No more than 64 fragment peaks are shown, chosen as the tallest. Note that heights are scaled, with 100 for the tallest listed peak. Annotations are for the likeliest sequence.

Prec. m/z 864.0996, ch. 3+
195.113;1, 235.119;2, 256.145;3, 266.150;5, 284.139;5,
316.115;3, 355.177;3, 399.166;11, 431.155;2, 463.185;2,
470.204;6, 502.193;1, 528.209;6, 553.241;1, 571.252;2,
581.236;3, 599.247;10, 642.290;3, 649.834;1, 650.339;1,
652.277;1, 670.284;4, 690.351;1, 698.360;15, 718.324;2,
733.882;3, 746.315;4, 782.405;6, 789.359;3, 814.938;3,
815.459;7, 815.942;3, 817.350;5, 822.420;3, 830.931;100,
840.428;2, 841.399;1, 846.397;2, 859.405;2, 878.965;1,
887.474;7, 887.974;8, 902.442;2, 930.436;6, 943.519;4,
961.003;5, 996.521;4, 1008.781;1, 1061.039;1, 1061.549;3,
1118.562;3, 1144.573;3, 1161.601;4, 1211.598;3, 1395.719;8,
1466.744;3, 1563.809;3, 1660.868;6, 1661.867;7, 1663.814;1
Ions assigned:
943.52 y9
1161.60 y10 +W[+31.9898]
649.83 y11++ +H
1395.72 y12 +P
698.36 y12++
1466.74 y13 +A
733.88 y13++
1563.81 y14 +P
782.41 y14++
1660.87 y15 +P
830.93 y15++
887.47 y16++ +L
961.00 y17++ +F
996.52 y18++ +A
1061.04 y19++ +E
1118.56 y20++ +D
1211.60 y21++ +W
355.18 b3 +APW
470.20 b4 +D
599.25 b5 +E
670.28 b6 +A
817.35 b7 +F
930.44 b8 +L
1144.57 y10-NH3
822.42 y15-NH3++
878.97 y16-NH3++
581.24 b5-H2O
652.28 b6-H2O
571.25 a5
642.29 a6
789.36 a7
902.44 a8
195.11 int PP
235.12 int PH
256.15 int PW-CO
266.15 int PPA
284.14 int PW
316.12 int DEA
399.17 int PWD
431.16 int WDE
463.19 int DEAF
502.19 int WDEA
528.21 int PWDE
746.32 int PWDEAF
650.34 y11++ isotope
887.97 y16++ isotope
1661.87 y15 isotope
Best match: APWDEAFLPPAPHW[+31.9898]QGASQALIR (0.90)
Mods: dioxidation on W14
Chemical formula: C120H172N32O33
Theoretical neutral mass: 2589.2765 Da
Precursor mass error: +0.2 ppm
Explained intensity: 91%
Bond coverage: 13 of 22
Taxon: Caulobacter vibrioides
Stretches of unproven order: A1-P2, Q15-R23

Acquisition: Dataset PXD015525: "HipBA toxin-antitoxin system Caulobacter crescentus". organism=Caulobacter vibrioides NA1000. Cells lysed by pressure disruption, TCA/acetone protein precipitation, Lys-C/trypsin digestion, SCX fractionation, Fe-IMAC phosphopeptide enrichment; nano-LC C18 reversed phase, Q Exactive data-dependent MS/MS, positive mode. Conditions of this sample: strain: NA1000; material: cells; genotype: wild type; time: exponential phase; medium: PYE; extract: SCX fraction, IMAC phosphopeptide enrichment. Cleavage enzyme: trypsin. Instrument: Q Exactive (fragmentation by HCD).